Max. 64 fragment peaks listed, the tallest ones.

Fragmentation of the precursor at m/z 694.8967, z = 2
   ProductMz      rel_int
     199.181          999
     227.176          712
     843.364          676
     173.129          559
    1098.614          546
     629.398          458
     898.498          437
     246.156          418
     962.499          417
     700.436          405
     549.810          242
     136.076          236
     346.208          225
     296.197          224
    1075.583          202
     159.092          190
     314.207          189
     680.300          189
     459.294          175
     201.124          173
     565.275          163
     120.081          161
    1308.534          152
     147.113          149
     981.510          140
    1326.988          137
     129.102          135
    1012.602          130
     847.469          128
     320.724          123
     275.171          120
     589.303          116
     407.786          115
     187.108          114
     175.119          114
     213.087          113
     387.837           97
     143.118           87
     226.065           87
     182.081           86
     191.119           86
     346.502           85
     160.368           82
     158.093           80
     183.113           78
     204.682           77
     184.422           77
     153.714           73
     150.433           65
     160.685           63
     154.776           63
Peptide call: LLSLDM[Oxidation]AGLIAGAK
Probability: 99%
Runners-up: none found
Modified residues: oxidation on M6
Calculated mass: 1387.7745 Da
Precursor mass error: +3.1 ppm
Explained intensity: 52%
Bonds covered: 10 of 13
Protein's organism: Candidatus Thiodictyon
Peaks accounted for: 129.10 = y1-H2O, 147.11 = y1, 199.18 = a2, 201.12 = y2-NH3, 227.18 = b2, 275.17 = y3, 296.20 = b3-H2O, 314.21 = b3, 346.21 = y4, 459.29 = y5, 629.40 = y7, 700.44 = y8, 847.47 = y9, 898.50 = y10-CH4SO, 962.50 = y10, 1075.58 = y11, 1098.61 = y12-CH4SO

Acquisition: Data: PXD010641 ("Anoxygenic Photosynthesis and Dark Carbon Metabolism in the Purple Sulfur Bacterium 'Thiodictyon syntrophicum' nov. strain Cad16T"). Source organism: Candidatus Thiodictyon syntrophicum str. Cad16. Experimental condition: strain: Cad16T; genome: GCA_002813775.1; material: cells from in situ dialysis bag culture; medium: autotrophic Pfennig's medium II; setting: Lake Cadagno chemocline, in situ. Proteolytic enzyme: trypsin. Precursors were fragmented using HCD; instrument: Q Exactive.